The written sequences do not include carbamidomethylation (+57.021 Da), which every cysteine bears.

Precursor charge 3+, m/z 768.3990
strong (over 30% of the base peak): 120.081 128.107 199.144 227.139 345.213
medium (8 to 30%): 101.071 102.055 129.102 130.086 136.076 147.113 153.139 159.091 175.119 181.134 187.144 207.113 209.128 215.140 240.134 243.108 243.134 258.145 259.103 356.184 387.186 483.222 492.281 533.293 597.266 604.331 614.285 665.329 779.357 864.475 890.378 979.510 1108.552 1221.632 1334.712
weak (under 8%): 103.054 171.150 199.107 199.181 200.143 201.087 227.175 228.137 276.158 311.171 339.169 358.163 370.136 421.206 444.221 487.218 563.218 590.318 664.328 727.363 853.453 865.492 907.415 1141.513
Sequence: (+42.01)-LAESGNLNQLIEDFLAKEEK [99%]
Precursor error: +2.6 ppm | Share of listed intensity explained: 67% | Protein match: Coiled-coil domain-containing protein 63 (CCDC63, Q8NA47) | Measured neutral mass: 2302.175 Da | Order taken from the database: L1-A2, S4-N6, N8-Q9, F14-L15, K17-E18
Fragment ions: a1 (128.107); immonium F (120.081); a2 (199.144); b2 (227.139); y1-H2O (129.102); y9 (1108.552); b2-H2O (209.128); b3 (356.184); y10 (1221.632); y4 (533.293); y5 (604.331); y1 (147.113); y2-H2O (258.145); y3-H2O (387.186); y7 (864.475); internal SGN (259.103); y8 (979.510); internal IE (243.134); y1-NH3 (130.086); immonium E (102.055); b6 (614.285); immonium Q (101.071); y11 (1334.712); internal NQ (243.108); internal IE-CO (215.140); y2 (276.158); internal LI-CO (199.181); internal AE (201.087); b7 (727.363); internal LI (227.175); internal IED (358.163)

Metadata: Biological source: Homo sapiens. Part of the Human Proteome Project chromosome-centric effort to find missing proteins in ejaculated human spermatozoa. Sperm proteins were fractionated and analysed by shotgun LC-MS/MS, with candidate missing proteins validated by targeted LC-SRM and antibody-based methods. Conditions of this sample: material: ejaculated spermatozoa. Peptides were generated by digestion with trypsin. Frag. method: HCD.